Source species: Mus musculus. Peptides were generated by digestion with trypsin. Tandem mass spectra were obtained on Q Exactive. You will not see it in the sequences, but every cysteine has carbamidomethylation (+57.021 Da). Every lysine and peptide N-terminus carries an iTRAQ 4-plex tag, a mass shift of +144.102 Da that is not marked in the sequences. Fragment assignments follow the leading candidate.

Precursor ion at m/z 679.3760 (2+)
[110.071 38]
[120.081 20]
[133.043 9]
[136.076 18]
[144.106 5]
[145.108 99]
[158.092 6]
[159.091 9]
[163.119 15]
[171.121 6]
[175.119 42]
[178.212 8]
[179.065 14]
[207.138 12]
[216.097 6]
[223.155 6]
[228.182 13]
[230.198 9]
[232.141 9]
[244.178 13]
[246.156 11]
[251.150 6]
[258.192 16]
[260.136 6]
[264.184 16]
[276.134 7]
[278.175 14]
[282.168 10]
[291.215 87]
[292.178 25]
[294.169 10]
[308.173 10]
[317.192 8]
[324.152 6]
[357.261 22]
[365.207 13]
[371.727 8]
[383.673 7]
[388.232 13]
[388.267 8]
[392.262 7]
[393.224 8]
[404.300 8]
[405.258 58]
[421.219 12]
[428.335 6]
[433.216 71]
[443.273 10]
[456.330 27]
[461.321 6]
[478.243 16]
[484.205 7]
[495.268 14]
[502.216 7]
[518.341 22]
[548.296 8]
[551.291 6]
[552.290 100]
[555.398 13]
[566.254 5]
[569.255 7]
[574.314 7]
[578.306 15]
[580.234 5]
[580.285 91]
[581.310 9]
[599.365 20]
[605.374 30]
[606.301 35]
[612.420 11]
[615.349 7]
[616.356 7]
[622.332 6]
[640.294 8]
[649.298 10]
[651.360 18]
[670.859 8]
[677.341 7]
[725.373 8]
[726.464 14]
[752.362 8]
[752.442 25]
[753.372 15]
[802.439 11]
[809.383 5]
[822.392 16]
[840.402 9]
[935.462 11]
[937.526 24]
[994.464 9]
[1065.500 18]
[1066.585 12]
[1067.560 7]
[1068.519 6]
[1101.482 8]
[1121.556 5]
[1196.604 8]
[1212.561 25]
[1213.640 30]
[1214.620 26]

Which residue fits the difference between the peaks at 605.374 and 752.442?
The gap amounts to 147.068; the matching residue is phenylalanine (F) at residue mass 147.068.

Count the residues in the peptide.
9 residues in total.

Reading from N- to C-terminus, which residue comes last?
It is lysine (K).

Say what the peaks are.
291.215 is y1, 405.258 is y2, 518.341 is y3, 605.374 is y4, 752.442 is y5, 937.526 is y7, 292.178 is b1, 421.219 is b2, 478.243 is b3, 606.301 is b4, 753.372 is b5, 840.402 is b6, 388.232 is y2-NH3, 822.392 is b6-H2O, 264.184 is a1, 393.224 is a2, 578.306 is a4, 725.373 is a5, 670.859 is parent-NH3²⁺, 120.081 is F immonium, 145.108 is whole tag

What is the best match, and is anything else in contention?
FEGQFSINK (fairly confident)